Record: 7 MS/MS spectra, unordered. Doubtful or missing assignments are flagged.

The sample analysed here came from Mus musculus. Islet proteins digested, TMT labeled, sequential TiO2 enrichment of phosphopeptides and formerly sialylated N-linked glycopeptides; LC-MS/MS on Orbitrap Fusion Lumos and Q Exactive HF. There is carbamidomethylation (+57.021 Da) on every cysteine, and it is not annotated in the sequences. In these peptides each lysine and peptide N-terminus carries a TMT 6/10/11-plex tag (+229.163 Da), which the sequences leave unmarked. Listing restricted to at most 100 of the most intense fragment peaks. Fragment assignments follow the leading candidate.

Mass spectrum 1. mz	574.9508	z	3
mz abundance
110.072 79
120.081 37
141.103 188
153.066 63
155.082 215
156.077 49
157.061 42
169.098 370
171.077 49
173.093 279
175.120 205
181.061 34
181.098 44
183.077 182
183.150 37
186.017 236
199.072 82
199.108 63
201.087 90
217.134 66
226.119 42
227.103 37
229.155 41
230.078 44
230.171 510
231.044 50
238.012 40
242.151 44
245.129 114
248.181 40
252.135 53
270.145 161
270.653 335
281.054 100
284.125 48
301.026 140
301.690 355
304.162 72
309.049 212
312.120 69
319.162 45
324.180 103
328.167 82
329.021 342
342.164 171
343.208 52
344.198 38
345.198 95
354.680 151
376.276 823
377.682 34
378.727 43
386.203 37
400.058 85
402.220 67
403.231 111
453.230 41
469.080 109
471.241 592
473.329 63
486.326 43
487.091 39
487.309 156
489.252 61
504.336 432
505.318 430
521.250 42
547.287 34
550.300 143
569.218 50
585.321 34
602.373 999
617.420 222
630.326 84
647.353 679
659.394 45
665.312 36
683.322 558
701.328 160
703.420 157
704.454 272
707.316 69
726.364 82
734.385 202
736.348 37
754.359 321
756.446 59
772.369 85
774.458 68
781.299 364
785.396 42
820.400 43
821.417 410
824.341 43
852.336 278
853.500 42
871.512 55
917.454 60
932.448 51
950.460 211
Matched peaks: 230.171 tag ion | 252.135 internal PAT-H2O | 270.145 internal PAT | 284.125 internal PDA | 301.690 y3++ | 343.208 y4-H2O++ | 345.198 b1 | 376.276 y1 | 378.727 y5-H2O++ | 402.220 b2 | 471.241 b3-H3PO4 | 487.309 y2-H2O | 505.318 y2 | 569.218 b3 | 602.373 y3 | 683.322 b5-H3PO4 | 703.420 y4 | 754.359 b6-H3PO4 | 756.446 y5-H2O | 774.458 y5 | 781.299 b5 | 824.341 a6 | 852.336 b6 | 853.500 y6-H2O | 871.512 y6
Interpretation: DGS(ph)PDAPATPEK
Confidence: confident
Mass error: +1.6 ppm
Explained intensity: 42%
From protein: Microtubule-associated protein 2 (Map2, P20357)
Protein positions: 1350-1361
Protein's organism: Mus musculus
Residues the ladder does not order: P4-D5

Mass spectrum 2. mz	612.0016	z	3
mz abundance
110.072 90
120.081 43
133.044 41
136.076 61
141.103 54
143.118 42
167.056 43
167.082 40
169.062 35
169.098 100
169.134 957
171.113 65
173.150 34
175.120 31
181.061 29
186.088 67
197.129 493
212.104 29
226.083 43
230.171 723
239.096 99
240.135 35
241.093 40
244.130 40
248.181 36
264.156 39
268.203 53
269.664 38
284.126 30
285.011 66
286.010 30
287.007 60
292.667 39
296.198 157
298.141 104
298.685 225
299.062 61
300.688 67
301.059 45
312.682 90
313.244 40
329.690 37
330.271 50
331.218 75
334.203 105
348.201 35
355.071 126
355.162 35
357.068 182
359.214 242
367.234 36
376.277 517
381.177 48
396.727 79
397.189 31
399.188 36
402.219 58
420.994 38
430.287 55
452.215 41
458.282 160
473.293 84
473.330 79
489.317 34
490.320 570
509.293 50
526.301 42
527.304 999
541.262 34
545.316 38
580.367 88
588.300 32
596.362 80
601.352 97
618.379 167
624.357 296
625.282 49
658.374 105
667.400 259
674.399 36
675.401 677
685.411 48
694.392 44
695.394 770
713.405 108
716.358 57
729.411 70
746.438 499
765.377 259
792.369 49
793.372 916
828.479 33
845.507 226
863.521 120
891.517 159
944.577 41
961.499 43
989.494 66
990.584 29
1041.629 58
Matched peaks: 141.103 internal PA-CO | 143.118 internal VA-CO | 169.098 internal PA | 169.134 internal PV-CO | 171.113 internal VA | 186.088 internal GQ | 197.129 internal PV | 230.171 tag ion | 296.198 internal PVV | 329.690 y4-NH3++ | 331.218 a1 | 359.214 b1 | 367.234 internal APVV | 376.277 y1 | 430.287 a2 | 458.282 b2 | 473.293 y2-NH3 | 490.320 y2 | 527.304 b3-H3PO4 | 601.352 y3-NH3 | 618.379 y3 | 624.357 b4-H3PO4 | 625.282 b3 | 658.374 y4-NH3 | 675.401 y4 | 695.394 b5-H3PO4 | 729.411 y5-NH3 | 746.438 y5 | 765.377 a5 | 793.372 b5 | 828.479 y6-NH3 | 845.507 y6 | 891.517 b7-H3PO4 | 944.577 y7 | 961.499 a7 | 989.494 b7 | 990.584 b8-H3PO4 | 1041.629 y8
Interpretation: EVS(ph)PAPVVAGQNK
Confidence: confident
Mass error: +1.4 ppm
Explained intensity: 72%
From protein: Signal-induced proliferation-associated 1-like protein 3 (Sipa1l3, G3X9J0)
Protein positions: 1356-1368
Protein's organism: Mus musculus
Residues the ladder does not order: P4-A5

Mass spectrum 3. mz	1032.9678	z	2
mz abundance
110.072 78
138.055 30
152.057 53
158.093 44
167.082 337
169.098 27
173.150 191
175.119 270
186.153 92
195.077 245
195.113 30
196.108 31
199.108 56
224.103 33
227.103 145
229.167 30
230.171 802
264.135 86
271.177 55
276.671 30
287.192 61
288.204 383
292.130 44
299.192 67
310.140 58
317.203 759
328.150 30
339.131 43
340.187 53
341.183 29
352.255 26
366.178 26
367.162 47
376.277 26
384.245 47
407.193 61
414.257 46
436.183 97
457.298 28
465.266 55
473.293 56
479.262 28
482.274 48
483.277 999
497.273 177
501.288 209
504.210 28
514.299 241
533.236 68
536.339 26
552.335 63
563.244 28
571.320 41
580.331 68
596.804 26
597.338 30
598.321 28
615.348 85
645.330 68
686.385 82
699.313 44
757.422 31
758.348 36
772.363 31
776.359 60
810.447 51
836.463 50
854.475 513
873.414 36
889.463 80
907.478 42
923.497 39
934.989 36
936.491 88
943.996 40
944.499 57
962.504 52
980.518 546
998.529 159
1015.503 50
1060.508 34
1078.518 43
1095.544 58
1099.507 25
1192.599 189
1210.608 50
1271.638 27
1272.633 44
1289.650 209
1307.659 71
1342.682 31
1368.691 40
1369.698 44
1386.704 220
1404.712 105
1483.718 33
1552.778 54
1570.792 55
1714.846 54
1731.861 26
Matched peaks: 158.093 y1-NH3 | 169.098 internal PA | 175.119 y1 | 195.113 internal PP | 199.108 internal TP | 227.103 internal PE | 230.171 tag ion | 271.177 y2-NH3 | 288.204 y2 | 310.140 internal PPD | 317.203 b1 | 328.150 internal TPE | 340.187 internal PEI | 341.183 internal PAAT | 367.162 internal PPDG | 407.193 internal PPPD | 414.257 b2 | 483.277 b3-H3PO4 | 497.273 y4-NH3 | 514.299 y4 | 563.244 b3-H2O | 580.331 b4-H3PO4 | 596.804 y12-H3PO4++ | 597.338 y5-H2O | 598.321 y5-NH3 | 615.348 y5 | 645.330 y13-H3PO4++ | 686.385 y6 | 757.422 y7 | 836.463 y8-H2O | 854.475 y8 | 889.463 b7-H3PO4 | 923.497 y9-H3PO4 | 980.518 y10-H3PO4 | 1095.544 y11-H3PO4 | 1192.599 y12-H3PO4 | 1289.650 y13-H3PO4 | 1386.704 y14-H3PO4
Interpretation: SPS(ph)PPPDGS(ph)PAATPEIR
Confidence: probable
Mass error: +2.0 ppm
Explained intensity: 63%
From protein: Myc box-dependent-interacting protein 1 (Bin1, O08539)
Protein positions: 296-312
Protein's organism: Mus musculus
Residues the ladder does not order: S3-S9, P14-E15

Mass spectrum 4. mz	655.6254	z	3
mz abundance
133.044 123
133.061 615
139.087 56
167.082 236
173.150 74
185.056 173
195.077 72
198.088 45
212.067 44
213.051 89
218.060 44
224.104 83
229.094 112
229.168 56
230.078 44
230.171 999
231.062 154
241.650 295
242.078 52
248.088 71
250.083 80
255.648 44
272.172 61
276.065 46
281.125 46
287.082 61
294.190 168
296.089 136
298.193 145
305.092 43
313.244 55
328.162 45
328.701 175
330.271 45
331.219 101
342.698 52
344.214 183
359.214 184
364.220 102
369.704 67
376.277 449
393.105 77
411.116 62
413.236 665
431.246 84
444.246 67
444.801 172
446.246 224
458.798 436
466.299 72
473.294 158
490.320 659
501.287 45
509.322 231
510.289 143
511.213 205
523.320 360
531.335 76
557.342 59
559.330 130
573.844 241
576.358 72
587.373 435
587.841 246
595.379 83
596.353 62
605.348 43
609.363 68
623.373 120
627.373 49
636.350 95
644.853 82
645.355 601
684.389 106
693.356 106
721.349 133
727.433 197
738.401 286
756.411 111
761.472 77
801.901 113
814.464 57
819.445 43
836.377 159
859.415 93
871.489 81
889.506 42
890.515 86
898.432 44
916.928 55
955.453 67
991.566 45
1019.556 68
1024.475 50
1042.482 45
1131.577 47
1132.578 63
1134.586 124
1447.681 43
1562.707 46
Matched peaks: 133.044 immonium C(cam) | 230.171 tag ion | 287.082 internal CGS-H2O | 294.190 y3++ | 305.092 internal CGS | 328.701 y4-H3PO4++ | 344.214 b1 | 364.220 y5-H3PO4++ | 376.277 y1 | 413.236 b2-H3PO4 | 473.294 y2-NH3 | 490.320 y2 | 510.289 b3-H3PO4 | 511.213 b2 | 587.373 y3 | 623.373 b4-H3PO4 | 693.356 a4 | 721.349 b4 | 727.433 y5-H3PO4 | 738.401 b5-H3PO4 | 814.464 y6-H3PO4 | 836.377 b5 | 871.489 y7-H3PO4 | 898.432 b6-H3PO4 | 955.453 b7-H3PO4 | 1042.482 b8-H3PO4
Interpretation: NS(ph)PLDCGSAS(ph)PNK
Confidence: confident
Mass error: +1.3 ppm
Explained intensity: 41%
From protein: Ankyrin repeat domain-containing protein 17 (Ankrd17, Q99NH0)
Protein positions: 2054-2066
Protein's organism: Mus musculus
Residues the ladder does not order: P3-L4, C6-S10

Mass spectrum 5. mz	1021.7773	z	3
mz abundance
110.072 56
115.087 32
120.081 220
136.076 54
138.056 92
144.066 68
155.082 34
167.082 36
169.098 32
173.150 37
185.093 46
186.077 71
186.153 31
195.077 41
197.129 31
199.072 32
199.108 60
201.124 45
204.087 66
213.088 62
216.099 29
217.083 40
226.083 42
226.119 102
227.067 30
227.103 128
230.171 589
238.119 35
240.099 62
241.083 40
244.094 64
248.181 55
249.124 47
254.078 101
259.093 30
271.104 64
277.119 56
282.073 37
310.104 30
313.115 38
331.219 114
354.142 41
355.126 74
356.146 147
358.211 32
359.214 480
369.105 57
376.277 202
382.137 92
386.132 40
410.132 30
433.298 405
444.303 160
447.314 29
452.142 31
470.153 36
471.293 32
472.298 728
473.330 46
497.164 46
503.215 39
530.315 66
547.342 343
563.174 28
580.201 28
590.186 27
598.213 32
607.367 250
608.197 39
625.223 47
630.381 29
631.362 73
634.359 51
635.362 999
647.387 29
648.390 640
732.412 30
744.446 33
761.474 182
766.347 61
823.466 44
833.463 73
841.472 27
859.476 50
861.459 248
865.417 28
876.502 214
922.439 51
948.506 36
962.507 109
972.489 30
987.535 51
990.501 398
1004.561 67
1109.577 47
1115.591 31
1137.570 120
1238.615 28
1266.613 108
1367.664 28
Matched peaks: 120.081 immonium F | 136.076 immonium Y | 199.072 internal TD-H2O | 199.108 internal PE-CO | 216.099 internal TN | 217.083 internal TD | 227.103 internal PE | 230.171 tag ion | 241.083 internal EE-H2O | 244.094 internal DQ | 249.124 internal EF-CO | 259.093 internal EE | 277.119 internal EF | 331.219 a1 | 356.146 internal PEE | 359.214 b1 | 376.277 y1 | 433.298 y2 | 444.303 a2 | 472.298 b2 | 503.215 internal PEEF | 530.315 y3-NH3 | 547.342 y3 | 607.367 a3 | 630.381 y4-H2O | 631.362 y4-NH3 | 635.362 b3 | 648.390 y4 | 732.412 b4 | 744.446 y5-NH3 | 761.474 y5 | 833.463 a5 | 859.476 y6-NH3 | 861.459 b5 | 876.502 y6 | 962.507 a6 | 972.489 b6-H2O | 987.535 y7-NH3 | 990.501 b6 | 1004.561 y7 | 1109.577 a7 | 1115.591 y8-NH3 | 1137.570 b7 | 1238.615 a8 | 1266.613 b8 | 1367.664 b9
Interpretation: ELYPEEFETDS(ph)S(ph)DQQDITNGK
Confidence: likely
Close rivals: ELYPEEFET(ph)DS(ph)SDQQDITNGK, unlikely; ELYPEEFET(ph)DSS(ph)DQQDITNGK, unlikely
Too few site-determining ions to place the modification firmly.

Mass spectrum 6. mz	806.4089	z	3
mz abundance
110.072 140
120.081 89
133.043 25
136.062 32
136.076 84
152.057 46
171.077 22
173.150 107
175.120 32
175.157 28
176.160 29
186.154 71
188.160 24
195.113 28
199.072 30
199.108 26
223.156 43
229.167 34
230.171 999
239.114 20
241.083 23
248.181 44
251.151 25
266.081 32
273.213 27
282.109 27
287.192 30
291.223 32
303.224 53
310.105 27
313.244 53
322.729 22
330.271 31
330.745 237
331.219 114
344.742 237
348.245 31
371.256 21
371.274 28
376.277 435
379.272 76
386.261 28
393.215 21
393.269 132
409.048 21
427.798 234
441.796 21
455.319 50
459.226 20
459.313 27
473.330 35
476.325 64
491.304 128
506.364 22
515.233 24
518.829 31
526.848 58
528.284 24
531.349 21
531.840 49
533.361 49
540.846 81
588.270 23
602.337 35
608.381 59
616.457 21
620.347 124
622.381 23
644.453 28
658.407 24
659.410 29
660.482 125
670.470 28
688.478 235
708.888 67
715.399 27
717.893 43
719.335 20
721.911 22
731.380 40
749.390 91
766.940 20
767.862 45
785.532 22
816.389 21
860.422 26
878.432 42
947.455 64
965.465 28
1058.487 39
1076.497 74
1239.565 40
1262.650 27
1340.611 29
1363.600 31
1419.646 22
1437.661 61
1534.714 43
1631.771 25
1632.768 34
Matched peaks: 136.076 immonium Y | 230.171 tag ion | 303.224 a1 | 331.219 b1 | 344.742 b2++ | 376.277 y1 | 393.215 internal PPPT | 393.269 b3++ | 441.796 b4++ | 459.226 internal PPTY | 491.304 y2 | 531.840 b6-H2O++ | 540.846 b6++ | 588.270 internal PPTYE | 602.337 y3-H2O | 620.347 y3 | 622.381 b7++ | 660.482 a2 | 670.470 b2-H2O | 688.478 b2 | 719.335 y10-H3PO4++ | 731.380 y4-H2O | 749.390 y4 | 767.862 y11-H3PO4++ | 785.532 b3 | 816.389 y12-H3PO4++ | 860.422 y5-H2O | 878.432 y5 | 947.455 y6-H3PO4 | 1076.497 y7-H3PO4 | 1239.565 y8-H3PO4 | 1340.611 y9-H3PO4 | 1437.661 y10-H3PO4 | 1534.714 y11-H3PO4 | 1631.771 y12-H3PO4 | 1632.768 y12-H3PO4 iso1
Interpretation: TKPPPTYES(ph)EEEDK
Confidence: probable
Mass error: +1.2 ppm
Explained intensity: 57%
From protein: Bromodomain-containing protein 4 (Brd4, Q9ESU6)
Protein positions: 594-607
Protein's organism: Mus musculus
Residues the ladder does not order: P5-T6, E8-S9

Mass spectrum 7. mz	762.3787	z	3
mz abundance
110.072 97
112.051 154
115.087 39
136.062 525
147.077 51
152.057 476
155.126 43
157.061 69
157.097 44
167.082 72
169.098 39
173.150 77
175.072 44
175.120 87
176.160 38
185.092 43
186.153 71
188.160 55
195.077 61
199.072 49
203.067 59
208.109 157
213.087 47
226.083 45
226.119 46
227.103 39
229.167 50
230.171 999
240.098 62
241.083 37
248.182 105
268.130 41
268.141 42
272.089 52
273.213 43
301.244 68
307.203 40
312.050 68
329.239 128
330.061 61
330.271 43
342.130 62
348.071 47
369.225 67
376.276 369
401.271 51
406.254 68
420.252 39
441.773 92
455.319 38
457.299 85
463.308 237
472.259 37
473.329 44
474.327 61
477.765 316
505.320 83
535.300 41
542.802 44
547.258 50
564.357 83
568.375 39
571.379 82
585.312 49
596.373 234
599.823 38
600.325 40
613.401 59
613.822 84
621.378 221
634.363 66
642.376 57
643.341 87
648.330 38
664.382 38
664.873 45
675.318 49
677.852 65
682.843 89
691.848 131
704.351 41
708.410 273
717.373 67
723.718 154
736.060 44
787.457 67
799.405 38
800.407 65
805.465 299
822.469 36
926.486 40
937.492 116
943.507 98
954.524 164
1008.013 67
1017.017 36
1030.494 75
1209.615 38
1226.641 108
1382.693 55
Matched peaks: 230.171 tag ion | 301.244 a1 | 307.203 b3++ | 329.239 b1 | 342.130 internal PED | 376.276 y1 | 420.252 b5++ | 457.299 b2 | 463.308 y2 | 477.765 b6++ | 564.357 y3 | 585.312 b9++ | 596.373 b3-NH3 | 613.401 b3 | 613.822 b10++ | 621.378 y4 | 648.330 b11-H2O++ | 691.848 b12-H3PO4++ | 708.410 y5 | 787.457 y6-H2O | 805.465 y6 | 822.469 b5-NH3 | 937.492 b6-NH3 | 954.524 b6 | 1209.615 b10-NH3 | 1226.641 b10 | 1382.693 b12-H3PO4
Interpretation: VQRPEDASGGSS(ph)PSGTSK
Confidence: likely
Close rivals: VQRPEDASGGS(ph)SPSGTSK, unlikely
Too few site-determining ions to place the modification firmly.
From protein: Ena/VASP-like protein (Evl, P70429)
Protein positions: 233-250
Protein's organism: Mus musculus